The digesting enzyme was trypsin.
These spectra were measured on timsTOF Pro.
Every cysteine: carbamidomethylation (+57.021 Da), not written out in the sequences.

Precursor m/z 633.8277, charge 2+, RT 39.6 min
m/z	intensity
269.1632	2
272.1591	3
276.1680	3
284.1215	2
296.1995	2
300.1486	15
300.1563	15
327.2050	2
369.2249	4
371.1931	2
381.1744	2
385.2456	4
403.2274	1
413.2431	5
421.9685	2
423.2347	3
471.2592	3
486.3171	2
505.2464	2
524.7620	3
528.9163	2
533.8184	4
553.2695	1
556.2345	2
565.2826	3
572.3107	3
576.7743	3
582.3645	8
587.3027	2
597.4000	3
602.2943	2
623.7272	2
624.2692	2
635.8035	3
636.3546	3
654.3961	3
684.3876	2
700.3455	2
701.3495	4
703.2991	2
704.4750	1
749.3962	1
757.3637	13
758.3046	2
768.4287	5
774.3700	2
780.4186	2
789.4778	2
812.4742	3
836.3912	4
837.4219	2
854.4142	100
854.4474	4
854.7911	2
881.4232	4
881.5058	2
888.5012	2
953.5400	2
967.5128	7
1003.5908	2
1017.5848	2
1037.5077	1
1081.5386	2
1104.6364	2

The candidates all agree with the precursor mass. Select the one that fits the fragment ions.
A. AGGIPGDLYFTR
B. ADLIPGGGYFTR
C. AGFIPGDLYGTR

B
Totals of matched b and y ions: 2 for A, 8 for B and 1 for C.

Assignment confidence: 99%
What each peak is: 272.1591: a3, 276.1680: y2, 300.1563: b3, 385.2456: a4, 413.2431: b4, 423.2347: y3, 700.3455: y6, 757.3637: y7, 836.3912: y8-H2O, 854.4142: y8, 967.5128: y9